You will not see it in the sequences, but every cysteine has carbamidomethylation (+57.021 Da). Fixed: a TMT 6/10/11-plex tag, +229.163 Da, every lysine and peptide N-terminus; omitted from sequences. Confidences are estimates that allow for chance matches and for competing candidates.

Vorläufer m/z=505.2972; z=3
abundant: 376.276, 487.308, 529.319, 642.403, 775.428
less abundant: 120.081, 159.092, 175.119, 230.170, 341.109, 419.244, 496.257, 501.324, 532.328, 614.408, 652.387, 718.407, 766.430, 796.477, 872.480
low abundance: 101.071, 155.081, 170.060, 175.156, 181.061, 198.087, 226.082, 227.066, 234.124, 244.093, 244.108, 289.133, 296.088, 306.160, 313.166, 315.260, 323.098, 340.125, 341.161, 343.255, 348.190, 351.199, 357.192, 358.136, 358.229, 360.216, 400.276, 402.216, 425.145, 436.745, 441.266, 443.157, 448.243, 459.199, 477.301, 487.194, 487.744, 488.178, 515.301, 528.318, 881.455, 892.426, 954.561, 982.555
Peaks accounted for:
y1 +R: 175.12
y2 +M: 306.16
y3 +L: 419.24
y4 +I: 532.33
y5 +W: 718.41
y6 +G: 775.43
y7 +P: 872.48
y7(2+): 436.75
b1 +L: 343.26
b2 +G: 400.28
b3 +E: 529.32
b4 +L: 642.40
b6 +PG: 796.48
b7 +W: 982.56
y2-NH3: 289.13
y3-NH3: 402.22
y4-NH3: 515.30
a1: 315.26
a3: 501.32
a4: 614.41
a7: 954.56
internal-PG: 155.08
internal-GW: 244.11
internal-PGW: 341.16
internal-GWI: 357.19
immonium W: 159.09
intact tag: 230.17
Candidate: LGELPGWILMR (prob. 99%)
Modifications: only the fixed ones
Chemical formula: C68[13C]4H117N16[15N]O16S
Cleavages seen: 10 of 10
Source protein: ATP synthase F(0) complex subunit f, mitochondrial (ATP5MF, A0ABI7WET9)
Organism: Felis catus
Observed mass: 1512.870 Da
Order taken from the database: none

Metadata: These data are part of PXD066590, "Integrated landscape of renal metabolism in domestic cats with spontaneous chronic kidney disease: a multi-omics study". Sample organism: Felis catus. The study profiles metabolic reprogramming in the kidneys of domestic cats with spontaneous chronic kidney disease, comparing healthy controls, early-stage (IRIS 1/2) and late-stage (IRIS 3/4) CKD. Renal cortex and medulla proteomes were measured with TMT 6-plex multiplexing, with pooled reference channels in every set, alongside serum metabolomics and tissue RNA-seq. Recorded for this sample: material: kidney medulla. enzyme=trypsin. Instrument of acquisition: Orbitrap Fusion Lumos.